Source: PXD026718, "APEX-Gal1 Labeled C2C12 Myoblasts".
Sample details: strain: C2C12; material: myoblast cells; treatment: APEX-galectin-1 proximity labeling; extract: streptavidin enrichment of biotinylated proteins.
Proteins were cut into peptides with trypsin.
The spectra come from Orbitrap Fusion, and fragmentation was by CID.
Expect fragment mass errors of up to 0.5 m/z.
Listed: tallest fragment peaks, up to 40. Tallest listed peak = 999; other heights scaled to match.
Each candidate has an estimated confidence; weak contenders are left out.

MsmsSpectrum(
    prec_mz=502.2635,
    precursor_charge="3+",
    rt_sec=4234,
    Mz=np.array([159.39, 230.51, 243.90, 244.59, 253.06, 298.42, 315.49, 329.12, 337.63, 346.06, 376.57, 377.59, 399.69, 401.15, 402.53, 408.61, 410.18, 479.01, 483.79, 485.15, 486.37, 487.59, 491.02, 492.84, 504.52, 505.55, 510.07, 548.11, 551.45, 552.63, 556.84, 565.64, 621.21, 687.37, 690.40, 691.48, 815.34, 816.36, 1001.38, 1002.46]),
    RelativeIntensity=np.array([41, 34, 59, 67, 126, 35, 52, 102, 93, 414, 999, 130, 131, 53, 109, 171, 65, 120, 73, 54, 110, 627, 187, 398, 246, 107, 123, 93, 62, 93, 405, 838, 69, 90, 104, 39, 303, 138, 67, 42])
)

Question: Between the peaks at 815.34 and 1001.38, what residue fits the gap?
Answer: Taking the difference yields 186.04, in agreement with tryptophan (W), residue mass 186.08.

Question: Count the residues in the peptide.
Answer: 10 residues.

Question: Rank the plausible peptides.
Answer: TYHVGEQWQK(tmt)
Conf.: very high

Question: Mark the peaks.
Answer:
159.39 immonium W
253.06 y(2)++
346.06 y(3)++
376.57 y(1)+
377.59 y(1)+ isotope
402.53 b(3)+
408.61 b(7)++ or y(8)-H2O+++
410.18 y(4)++
486.37 y(2)-H2O+
504.52 y(2)+
505.55 y(2)+ isotope
552.63 y(7)++
565.64 b(9)++
621.21 y(8)++
687.37 b(6)+
690.40 y(3)+
691.48 y(3)+ isotope
815.34 b(7)+
816.36 b(7)+ isotope
1001.38 b(8)+
1002.46 b(8)+ isotope

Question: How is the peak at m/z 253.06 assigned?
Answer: The signal at m/z 253.06 is annotated y(2)++: the last 2 residues (QK), charge 2+.

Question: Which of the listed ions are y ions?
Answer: y1, y2, y3, y4, y7 and y8.

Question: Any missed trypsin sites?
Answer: No missed cleavages.